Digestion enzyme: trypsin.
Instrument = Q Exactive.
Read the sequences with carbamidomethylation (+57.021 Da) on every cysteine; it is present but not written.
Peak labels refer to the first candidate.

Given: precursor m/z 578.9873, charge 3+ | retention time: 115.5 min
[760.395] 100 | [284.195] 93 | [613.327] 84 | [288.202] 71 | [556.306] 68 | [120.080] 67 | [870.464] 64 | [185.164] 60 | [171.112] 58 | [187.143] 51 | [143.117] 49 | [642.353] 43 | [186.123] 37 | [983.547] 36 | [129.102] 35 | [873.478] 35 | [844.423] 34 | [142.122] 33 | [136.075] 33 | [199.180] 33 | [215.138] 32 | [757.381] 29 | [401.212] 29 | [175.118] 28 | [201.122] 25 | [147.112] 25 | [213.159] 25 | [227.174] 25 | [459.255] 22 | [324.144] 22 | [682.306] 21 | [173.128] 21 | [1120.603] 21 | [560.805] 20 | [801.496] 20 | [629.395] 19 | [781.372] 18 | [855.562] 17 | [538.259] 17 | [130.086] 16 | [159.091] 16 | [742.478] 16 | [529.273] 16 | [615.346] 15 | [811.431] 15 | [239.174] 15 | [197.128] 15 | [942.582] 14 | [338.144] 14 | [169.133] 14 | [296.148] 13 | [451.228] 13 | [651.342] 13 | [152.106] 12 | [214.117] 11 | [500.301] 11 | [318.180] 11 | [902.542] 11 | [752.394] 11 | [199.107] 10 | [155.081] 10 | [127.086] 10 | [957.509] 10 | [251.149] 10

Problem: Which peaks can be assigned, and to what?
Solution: y3 +PRE 401.21, y4 +Q 529.27, y5 +I 642.35, y6 +D 757.38, y7 +L 870.46, y8 +I 983.55, y9 +H 1120.60, y9^2+ 560.81, y14^2+ 811.43, b2 +LT 215.14, b7 752.39, b2-H2O 197.13, a2 187.14, internal AEH 338.14, internal LAEH 451.23

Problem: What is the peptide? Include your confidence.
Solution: LTSLAEHILDIQPRE, probability 90%
Another precursor seems to contribute: HWPFNVINDNTRPK, charge 3, m/z 579.97; its peaks: y1 147.11, b2 324.14, b5 682.31, b6 781.37, y7 844.42, y8 957.51